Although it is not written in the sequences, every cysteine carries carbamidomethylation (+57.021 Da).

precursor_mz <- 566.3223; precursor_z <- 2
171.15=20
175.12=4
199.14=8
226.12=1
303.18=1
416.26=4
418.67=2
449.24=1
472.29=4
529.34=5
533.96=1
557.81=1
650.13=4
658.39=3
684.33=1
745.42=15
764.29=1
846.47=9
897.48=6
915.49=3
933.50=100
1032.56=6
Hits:
1. VVSTSELLQR (near certain, 99%)
Mods: none
Elemental formula: C48H86N14O17
Calculated monoisotopic mass: 1130.6295 Da
Precursor error: +0.5 ppm
Bonds covered: 9 of 9
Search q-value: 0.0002
Precursor neutral mass: 1130.630 Da
Order not shown by the fragments: none
Ion assignments: y1+ 175.12, y2+ 303.18, y3+ 416.26, y4+ 529.34, y5+ 658.39, y6+ 745.42, y7+ 846.47, y8+ 933.50, y9+ 1032.56, b2+ 199.14, y8-H2O+ 915.49, a2+ 171.15, prec-NH3++ 557.81

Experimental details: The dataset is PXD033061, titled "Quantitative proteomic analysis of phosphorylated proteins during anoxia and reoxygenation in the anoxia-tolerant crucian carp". The sample was sourced from Carassius carassius. The sample: material: brain; extract: phosphopeptides (TiO2 enrichment). Enzyme used for proteolysis: trypsin. Measurements were performed with Q Exactive as the instrument.